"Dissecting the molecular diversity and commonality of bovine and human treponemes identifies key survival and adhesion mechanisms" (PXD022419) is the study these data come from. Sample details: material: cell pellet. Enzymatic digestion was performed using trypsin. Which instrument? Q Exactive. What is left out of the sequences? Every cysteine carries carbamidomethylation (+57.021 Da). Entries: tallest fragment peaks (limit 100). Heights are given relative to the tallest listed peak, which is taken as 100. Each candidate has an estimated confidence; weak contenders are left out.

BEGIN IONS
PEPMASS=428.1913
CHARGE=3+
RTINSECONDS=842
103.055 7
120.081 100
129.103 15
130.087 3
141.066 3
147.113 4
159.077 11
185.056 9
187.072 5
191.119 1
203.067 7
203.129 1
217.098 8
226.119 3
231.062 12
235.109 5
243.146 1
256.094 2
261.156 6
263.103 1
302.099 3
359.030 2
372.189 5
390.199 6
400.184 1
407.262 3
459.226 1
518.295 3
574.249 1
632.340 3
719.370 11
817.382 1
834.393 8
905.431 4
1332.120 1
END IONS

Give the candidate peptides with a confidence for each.
1) FDDADSNKEGGK (99%)

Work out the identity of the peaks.
imm(F)	120.081
y1-H2O	129.103
y1-NH3	130.087
y1	147.113
internal-DA-CO	159.077
internal-DS-H2O	185.056
internal-DA	187.072
internal-DS	203.067
internal-DD	231.062
a2	235.109
y3-H2O	243.146
y3	261.156
b2	263.103
internal-DDA	302.099
y4-H2O	372.189
y4	390.199
y5	518.295
y6	632.340
y7	719.370
y8	834.393
y9	905.431